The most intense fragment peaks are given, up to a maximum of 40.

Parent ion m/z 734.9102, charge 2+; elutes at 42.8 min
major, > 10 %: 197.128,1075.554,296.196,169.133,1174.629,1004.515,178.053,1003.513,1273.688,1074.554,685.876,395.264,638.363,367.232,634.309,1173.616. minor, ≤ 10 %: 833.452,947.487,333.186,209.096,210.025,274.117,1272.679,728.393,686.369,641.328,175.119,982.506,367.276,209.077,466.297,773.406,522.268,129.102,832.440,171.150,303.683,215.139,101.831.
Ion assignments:
m/z 197.128: b2
m/z 296.196: b3
m/z 169.133: a2
m/z 1003.513: y10
m/z 1074.554: y11
m/z 395.264: b4
m/z 367.232: internal-PVVA
m/z 634.309: y6
m/z 1173.616: y12
m/z 333.186: y3
m/z 1272.679: y13
m/z 175.119: y1
m/z 466.297: b5
m/z 832.440: y8
Possible sequences:
#1 VPVVAGNVVTAEGTR	0.99
Mass error: +0.9 ppm
Explained intensity: 47%
Source protein: GMP reductase (guaB1, A0A9R0P5X9)
Taxon: Amycolatopsis mediterranei

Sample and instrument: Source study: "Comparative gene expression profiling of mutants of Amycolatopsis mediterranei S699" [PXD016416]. The origin of the sample is Amycolatopsis mediterranei S699. Recorded for this sample: material: cells. Digestion: trypsin. Spectra were acquired on Q Exactive.